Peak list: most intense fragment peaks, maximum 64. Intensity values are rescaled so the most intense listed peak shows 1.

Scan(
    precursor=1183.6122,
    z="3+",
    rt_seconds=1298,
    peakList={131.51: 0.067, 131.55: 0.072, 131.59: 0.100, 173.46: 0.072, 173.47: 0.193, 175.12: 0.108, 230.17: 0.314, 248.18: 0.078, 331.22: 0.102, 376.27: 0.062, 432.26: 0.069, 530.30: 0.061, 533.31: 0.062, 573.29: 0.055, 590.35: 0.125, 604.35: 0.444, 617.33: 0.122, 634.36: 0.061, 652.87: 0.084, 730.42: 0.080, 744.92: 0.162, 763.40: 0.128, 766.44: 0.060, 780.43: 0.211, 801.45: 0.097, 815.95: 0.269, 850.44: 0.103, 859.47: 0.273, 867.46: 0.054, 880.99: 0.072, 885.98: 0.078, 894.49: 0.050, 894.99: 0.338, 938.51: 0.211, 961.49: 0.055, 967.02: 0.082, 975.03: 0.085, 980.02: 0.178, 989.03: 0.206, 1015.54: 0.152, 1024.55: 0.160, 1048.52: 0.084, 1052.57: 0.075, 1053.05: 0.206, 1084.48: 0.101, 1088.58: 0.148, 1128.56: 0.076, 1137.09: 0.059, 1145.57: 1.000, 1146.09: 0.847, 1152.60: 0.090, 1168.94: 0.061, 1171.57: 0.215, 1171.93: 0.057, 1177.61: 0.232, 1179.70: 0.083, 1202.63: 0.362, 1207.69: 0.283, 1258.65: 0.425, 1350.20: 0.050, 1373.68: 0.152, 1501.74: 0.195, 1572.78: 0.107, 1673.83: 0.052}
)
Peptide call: [TMT6plex]-TTTTESK[TMT6plex]PPSAASASTAGADIPSC[Carbamidomethyl]ALSGLANR (prob. 99%)
Modifications: a TMT 6/10/11-plex tag on the N-terminus, a TMT 6/10/11-plex tag on K7 and carbamidomethylation on C24 | Molecular formula: C142[13C]8H252N40[15N]2O54S | Calculated monoisotopic mass: 3547.8194 Da | Mass error: -1.3 ppm | Intensity explained: 84% | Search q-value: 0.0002 | Protein: 4a-hydroxytetrahydrobiopterin dehydratase (CTHT_0032640, G0S587) | Species: Chaetomium thermophilum | Measured neutral mass: 3547.815 Da | Order not fixed by the main ion series: P9-S10, G28-N31
What each peak is: 175.12 = y(1), 530.30 = y(5), 617.33 = y(6), 730.42 = y(7), 801.45 = y(8), 961.49 = y(9), 1048.52 = y(10), 1145.57 = y(11), 573.29 = y(11)^2, 1258.65 = y(12), 1373.68 = y(13), 1501.74 = y(15), 1572.78 = y(16), 1673.83 = y(17), 1171.57 = y(25)^2, 1350.20 = y(26)^2, 331.22 = b(1), 432.26 = b(2), 533.31 = b(3), 634.36 = b(4), 763.40 = b(5), 850.44 = b(6), 1207.69 = b(7), 604.35 = b(7)^2, 652.87 = b(8)^2, 744.92 = b(10)^2, 780.43 = b(11)^2, 815.95 = b(12)^2, 859.47 = b(13)^2, 894.99 = b(14)^2, 938.51 = b(15)^2, 989.03 = b(16)^2, 1024.55 = b(17)^2, 1053.05 = b(18)^2, 1088.58 = b(19)^2, 1146.09 = b(20)^2, 1202.63 = b(21)^2, 885.98 = b(14)-H2O^2, 980.02 = b(16)-H2O^2, 1015.54 = b(17)-H2O^2, 1137.09 = b(20)-H2O^2, 1179.70 = a(7), 1177.61 = parent-H2O^3, 230.17 = intact tag

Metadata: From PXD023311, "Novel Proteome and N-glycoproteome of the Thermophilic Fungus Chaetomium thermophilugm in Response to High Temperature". Organism of origin: Thermochaetoides thermophila. Sample conditions: strain: CGMCC 3.17990; material: mycelium; medium: CCM medium; time: 3 days growth; temperature: 30, 50 and 55 °C mixed in one TMT set; fraction: 9. Proteolysis: trypsin. The fragmentation method was HCD, and the measurements were made on Q Exactive Plus.